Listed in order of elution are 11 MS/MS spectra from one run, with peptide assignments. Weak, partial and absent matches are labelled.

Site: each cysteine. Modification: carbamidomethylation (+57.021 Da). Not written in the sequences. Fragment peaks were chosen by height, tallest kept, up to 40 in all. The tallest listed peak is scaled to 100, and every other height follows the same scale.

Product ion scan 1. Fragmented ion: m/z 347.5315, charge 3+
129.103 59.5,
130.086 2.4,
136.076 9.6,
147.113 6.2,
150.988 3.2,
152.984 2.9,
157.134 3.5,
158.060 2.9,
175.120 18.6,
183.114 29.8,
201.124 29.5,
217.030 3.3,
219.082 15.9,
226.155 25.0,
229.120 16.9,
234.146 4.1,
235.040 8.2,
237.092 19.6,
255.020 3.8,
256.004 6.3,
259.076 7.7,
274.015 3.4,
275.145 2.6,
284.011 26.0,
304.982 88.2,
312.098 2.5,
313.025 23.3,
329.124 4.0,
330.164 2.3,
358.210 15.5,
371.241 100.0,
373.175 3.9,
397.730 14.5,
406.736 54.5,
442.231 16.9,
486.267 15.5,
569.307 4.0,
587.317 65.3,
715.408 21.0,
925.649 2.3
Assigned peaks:
175.120,y1
201.124,a2
226.155,internal PK
229.120,b2
358.210,y6(2+)
371.241,y3
397.730,y7-H2O(2+)
406.736,y7(2+)
442.231,internal DPKT
486.267,y4
569.307,y5-H2O
587.317,y5
715.408,y6
Best hit: LDPKTDPVR - 99%
Protein: Fermitin family homolog 3 (FERMT3, Q86UX7); Neutral mass: 1039.573 Da

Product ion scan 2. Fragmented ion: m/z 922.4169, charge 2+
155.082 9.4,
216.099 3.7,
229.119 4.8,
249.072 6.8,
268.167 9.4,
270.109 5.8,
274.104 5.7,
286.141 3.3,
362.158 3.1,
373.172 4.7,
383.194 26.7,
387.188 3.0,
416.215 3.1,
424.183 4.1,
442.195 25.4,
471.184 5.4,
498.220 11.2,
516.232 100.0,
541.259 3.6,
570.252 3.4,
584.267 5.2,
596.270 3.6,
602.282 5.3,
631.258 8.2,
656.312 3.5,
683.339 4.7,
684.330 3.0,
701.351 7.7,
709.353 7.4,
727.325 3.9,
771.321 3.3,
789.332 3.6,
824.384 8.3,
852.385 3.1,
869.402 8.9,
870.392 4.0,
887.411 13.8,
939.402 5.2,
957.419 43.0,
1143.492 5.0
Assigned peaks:
155.082,internal PG
216.099,internal SQ
229.119,internal EV
249.072,y2
268.167,internal PGL
270.109,internal DPG
274.104,internal SGE
286.141,internal GEV
362.158,y3
373.172,internal SGEV
383.194,internal VGEP
416.215,b4
442.195,internal PAGTD
498.220,y5-H2O
516.232,y5
584.267,b6-H2O
602.282,b6
631.258,y6
683.339,b7-H2O
684.330,b7-NH3
701.351,b7
771.321,y8-H2O
789.332,y8
869.402,b9-H2O
870.392,b9-NH3
887.411,b9
939.402,y10-H2O
957.419,y10
1143.492,y12
Best hit: LSQSGEVGEPAGTDPGLDD - 99%
Protein: Fermitin family homolog 3 (FERMT3, Q86UX7); Neutral mass: 1842.819 Da

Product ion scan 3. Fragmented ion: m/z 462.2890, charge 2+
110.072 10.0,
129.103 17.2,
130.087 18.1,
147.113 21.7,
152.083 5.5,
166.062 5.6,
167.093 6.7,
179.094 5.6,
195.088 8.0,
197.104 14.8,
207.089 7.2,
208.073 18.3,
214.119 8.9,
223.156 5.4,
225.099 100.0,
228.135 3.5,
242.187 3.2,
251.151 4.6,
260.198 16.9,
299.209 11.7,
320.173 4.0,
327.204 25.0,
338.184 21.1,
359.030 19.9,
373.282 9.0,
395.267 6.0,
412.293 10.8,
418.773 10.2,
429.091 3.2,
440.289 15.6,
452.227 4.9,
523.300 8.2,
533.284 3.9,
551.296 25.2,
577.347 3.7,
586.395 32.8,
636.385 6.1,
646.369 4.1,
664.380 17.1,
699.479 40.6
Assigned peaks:
110.072,imm H
129.103,y1-H2O
130.087,y1-NH3
147.113,y1
197.104,a2
207.089,b2-H2O
214.119,internal GGV
223.156,internal HI-CO
225.099,b2
228.135,internal IGG
242.187,y2-H2O
251.151,internal HI
260.198,y2
320.173,b3-H2O
327.204,internal IGGV
338.184,b3
373.282,y3
418.773,y8(2+)
452.227,b5
523.300,a6
533.284,b6-H2O
551.296,b6
586.395,y6
636.385,a7
646.369,b7-H2O
664.380,b7
699.479,y7
Best hit: SHIGGVLLK - 99%
Protein: Fermitin family homolog 3 (FERMT3, Q86UX7); Neutral mass: 922.563 Da

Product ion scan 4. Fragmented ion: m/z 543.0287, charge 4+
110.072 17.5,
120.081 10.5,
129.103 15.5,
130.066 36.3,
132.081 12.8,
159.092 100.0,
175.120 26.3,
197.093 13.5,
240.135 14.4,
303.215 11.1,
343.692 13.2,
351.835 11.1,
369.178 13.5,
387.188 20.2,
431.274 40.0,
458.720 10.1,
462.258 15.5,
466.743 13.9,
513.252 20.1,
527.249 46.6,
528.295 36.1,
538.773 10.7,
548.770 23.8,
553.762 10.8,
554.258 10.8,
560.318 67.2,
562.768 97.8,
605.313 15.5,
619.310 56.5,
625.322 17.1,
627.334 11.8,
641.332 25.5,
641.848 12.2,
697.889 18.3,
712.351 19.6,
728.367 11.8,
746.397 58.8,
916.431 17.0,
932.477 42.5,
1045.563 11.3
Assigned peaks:
110.072,imm H
159.092,imm W
175.120,y1
303.215,y2
351.835,b8(3+)
431.274,y3
458.720,b7(2+)
466.743,y6(2+)
527.249,b8(2+)
528.295,b4
538.773,prec-NH3(4+)
553.762,b9-H2O(2+)
554.258,b9-NH3(2+)
560.318,y4
562.768,b9(2+)
619.310,b10(2+)
627.334,y9(2+)
712.351,b11(2+)
728.367,y11(2+)
746.397,y5
916.431,b7
932.477,y6
1045.563,y7
Best hit: RKQDWSDHAIWWEQKR - 99%
Protein: Fermitin family homolog 3 (FERMT3, Q86UX7); Neutral mass: 2168.086 Da

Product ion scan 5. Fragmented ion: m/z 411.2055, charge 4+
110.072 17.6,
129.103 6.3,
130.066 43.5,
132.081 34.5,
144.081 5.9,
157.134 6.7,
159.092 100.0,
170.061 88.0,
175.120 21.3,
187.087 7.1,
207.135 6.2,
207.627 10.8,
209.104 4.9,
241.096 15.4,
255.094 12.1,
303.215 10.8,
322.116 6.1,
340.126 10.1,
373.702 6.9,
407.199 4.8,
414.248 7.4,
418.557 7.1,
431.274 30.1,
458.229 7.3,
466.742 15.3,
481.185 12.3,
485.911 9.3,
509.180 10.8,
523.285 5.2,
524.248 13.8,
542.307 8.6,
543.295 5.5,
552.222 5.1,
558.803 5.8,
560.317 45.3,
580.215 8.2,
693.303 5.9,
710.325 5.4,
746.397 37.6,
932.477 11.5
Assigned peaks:
110.072,imm H
159.092,imm W
175.120,y1
207.627,y3-NH3(2+)
209.104,internal HA
303.215,y2
322.116,internal SDH-H2O
340.126,internal SDH
373.702,y5(2+)
414.248,y3-NH3
418.557,y9(3+)
431.274,y3
458.229,y6-NH3(2+)
466.742,y6(2+)
485.911,y11(3+)
523.285,y7(2+)
542.307,y4-H2O
543.295,y4-NH3
558.803,y8(2+)
560.317,y4
710.325,b6
746.397,y5
932.477,y6
Best hit: WSDHAIWWEQKR - 99%
Protein: Fermitin family homolog 3 (FERMT3, Q86UX7); Neutral mass: 1640.793 Da

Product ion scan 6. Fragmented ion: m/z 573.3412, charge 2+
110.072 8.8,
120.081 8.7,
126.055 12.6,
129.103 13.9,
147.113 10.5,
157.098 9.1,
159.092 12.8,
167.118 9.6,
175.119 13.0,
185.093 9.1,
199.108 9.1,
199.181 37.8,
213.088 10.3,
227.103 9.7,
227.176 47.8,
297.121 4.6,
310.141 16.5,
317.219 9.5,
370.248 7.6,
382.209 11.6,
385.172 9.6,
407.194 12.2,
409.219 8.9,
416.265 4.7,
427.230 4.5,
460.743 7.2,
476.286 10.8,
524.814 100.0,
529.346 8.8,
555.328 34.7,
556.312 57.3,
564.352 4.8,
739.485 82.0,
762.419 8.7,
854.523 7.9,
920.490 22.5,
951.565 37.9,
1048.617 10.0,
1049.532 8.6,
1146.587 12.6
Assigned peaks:
167.118,a2
175.119,y1
185.093,internal PD-CO
199.181,internal LL-CO
213.088,internal PD
227.176,internal LL
310.141,internal PPD
370.248,y6(2+)
407.194,b4
416.265,y3
476.286,y8(2+)
524.814,y9(2+)
529.346,y4
739.485,y6
951.565,y8
1048.617,y9
Best hit: PPPDPLLLQR - 99%
Protein: Fermitin family homolog 3 (FERMT3, Q86UX7); Neutral mass: 1144.668 Da

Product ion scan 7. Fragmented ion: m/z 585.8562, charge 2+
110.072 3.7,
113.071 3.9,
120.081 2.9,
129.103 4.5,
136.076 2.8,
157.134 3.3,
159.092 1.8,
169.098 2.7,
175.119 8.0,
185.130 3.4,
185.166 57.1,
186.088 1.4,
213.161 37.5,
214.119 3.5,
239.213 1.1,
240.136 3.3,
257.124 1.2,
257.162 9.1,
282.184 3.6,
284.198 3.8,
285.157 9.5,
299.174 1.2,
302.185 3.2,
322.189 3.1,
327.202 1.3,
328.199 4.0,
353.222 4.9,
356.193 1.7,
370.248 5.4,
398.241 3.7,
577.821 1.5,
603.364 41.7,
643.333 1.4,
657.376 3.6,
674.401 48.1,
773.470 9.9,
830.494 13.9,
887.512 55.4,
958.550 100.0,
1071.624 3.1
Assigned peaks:
120.081,imm F
157.134,internal LA-CO
169.098,internal AP
175.119,y1
185.130,internal LA
185.166,a2
186.088,internal AGG
213.161,b2
214.119,internal GGV
240.136,internal APA
282.184,internal PAL
284.198,b3
285.157,internal AGGV
299.174,internal LAGG
322.189,y2
353.222,internal APAL
370.248,a5
398.241,b5
603.364,y5
657.376,y6-NH3
674.401,y6
773.470,y7
830.494,y8
887.512,y9
958.550,y10
Best hit: VLAGGVAPALFR - 99%
Protein: Fermitin family homolog 3 (FERMT3, Q86UX7); Neutral mass: 1169.698 Da

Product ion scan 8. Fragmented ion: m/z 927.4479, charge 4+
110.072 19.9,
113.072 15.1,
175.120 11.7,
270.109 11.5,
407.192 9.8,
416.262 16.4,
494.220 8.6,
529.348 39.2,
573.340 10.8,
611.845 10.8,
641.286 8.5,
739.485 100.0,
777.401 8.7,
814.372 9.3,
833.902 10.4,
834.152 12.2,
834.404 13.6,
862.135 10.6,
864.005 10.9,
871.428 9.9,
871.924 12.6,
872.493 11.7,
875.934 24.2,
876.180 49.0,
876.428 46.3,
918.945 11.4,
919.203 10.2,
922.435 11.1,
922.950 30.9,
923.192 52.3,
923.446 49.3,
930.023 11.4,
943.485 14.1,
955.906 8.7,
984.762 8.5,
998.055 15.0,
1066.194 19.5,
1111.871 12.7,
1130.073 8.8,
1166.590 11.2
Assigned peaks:
110.072,imm H
175.120,y1
407.192,internal PPPD
416.262,y3
529.348,y4
573.340,y10(2+)
739.485,y6
864.005,y15(2+)
922.950,prec-H2O(4+)
923.192,prec-NH3(4+)
923.446,prec-NH3(4+) iso1
998.055,y17(2+)
Best hit: M[Oxidation]PAHFSDSAQTEACYHMLSRPQPPPDPLLLQR - 55%
Neutral mass: 3705.762 Da

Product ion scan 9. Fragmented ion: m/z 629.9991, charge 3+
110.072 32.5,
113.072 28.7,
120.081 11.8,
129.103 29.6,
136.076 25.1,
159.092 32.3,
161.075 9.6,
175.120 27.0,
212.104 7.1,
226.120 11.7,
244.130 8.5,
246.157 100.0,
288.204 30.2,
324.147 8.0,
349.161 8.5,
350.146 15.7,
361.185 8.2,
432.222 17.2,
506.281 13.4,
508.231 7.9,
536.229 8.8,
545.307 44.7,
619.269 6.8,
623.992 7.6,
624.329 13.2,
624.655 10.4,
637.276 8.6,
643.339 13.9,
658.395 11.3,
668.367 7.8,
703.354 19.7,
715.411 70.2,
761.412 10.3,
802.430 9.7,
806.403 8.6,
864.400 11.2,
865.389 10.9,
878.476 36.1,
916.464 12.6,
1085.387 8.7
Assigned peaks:
110.072,imm H
136.076,imm Y
159.092,imm W
175.120,y1
212.104,b2-H2O
244.130,internal DK
246.157,y2
324.147,internal HW
349.161,b3-H2O
350.146,b3-NH3
361.185,y3
432.222,y4
536.229,b4-NH3
545.307,y5
623.992,prec-H2O(3+)
624.329,prec-H2O(3+) iso1
637.276,b5-NH3
658.395,y6
668.367,y12(2+)
715.411,y7
761.412,y13(2+)
864.400,b7-H2O
865.389,b7-NH3
878.476,y8
Best hit: QTHWTLDKYGILADAR - 99%
Protein: Fermitin family homolog 3 (FERMT3, Q86UX7); Neutral mass: 1886.975 Da

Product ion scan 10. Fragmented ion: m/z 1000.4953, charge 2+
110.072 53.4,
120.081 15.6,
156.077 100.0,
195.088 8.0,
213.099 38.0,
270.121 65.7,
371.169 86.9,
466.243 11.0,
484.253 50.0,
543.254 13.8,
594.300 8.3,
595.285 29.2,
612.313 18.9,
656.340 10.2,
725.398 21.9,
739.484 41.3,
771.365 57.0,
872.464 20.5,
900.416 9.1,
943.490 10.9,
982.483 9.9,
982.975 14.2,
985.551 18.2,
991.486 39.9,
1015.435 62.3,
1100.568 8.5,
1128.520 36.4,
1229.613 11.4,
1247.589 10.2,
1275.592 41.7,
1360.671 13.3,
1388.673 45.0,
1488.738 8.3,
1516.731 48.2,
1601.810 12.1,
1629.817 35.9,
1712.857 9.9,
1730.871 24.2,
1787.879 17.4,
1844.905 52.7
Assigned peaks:
110.072,imm H
120.081,imm F
156.077,y1
195.088,y2-H2O
213.099,y2
270.121,y3
371.169,y4
466.243,y5-H2O
484.253,y5
543.254,b5
594.300,y6-H2O
595.285,y6-NH3
612.313,y6
656.340,b6
725.398,y7
771.365,b7
872.464,y8
900.416,b8
985.551,y9
991.486,prec-H2O(2+)
1015.435,b9
1100.568,y10
1128.520,b10
1229.613,y11
1247.589,a11
1275.592,b11
1360.671,a12
1388.673,b12
1488.738,a13
1516.731,b13
1629.817,b14
1712.857,b15-H2O
1730.871,b15
1787.879,b16
1844.905,b17
Best hit: ARGEELDEDLFLQLTGGH - 99%
Protein: Fermitin family homolog 3 (FERMT3, Q86UX7); Neutral mass: 1998.976 Da

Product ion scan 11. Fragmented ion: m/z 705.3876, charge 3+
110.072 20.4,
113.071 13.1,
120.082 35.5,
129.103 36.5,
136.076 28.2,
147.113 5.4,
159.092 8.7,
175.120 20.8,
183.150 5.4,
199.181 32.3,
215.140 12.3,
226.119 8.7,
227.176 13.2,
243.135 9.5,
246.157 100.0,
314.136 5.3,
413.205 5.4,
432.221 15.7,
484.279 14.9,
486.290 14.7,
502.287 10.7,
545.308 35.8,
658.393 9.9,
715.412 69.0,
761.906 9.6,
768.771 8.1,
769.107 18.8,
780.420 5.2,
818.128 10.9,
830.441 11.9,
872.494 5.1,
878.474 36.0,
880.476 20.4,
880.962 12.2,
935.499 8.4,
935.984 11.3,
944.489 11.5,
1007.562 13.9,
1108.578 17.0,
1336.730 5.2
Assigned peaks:
110.072,imm H
136.076,imm Y
159.092,imm W
175.120,y1
199.181,a2
215.140,internal TL
227.176,b2
246.157,y2
432.221,y4
545.308,y5
658.393,y6
715.412,y7
878.474,y8
880.476,b7
935.499,y16-H2O(2+)
935.984,y16-NH3(2+)
944.489,y16(2+)
1108.578,b9
Best hit: LLQTHWTLDKYGILADAR - 99%
Protein: Fermitin family homolog 3 (FERMT3, Q86UX7); Neutral mass: 2113.141 Da

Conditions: Sample from Homo sapiens. Precursors were fragmented using HCD.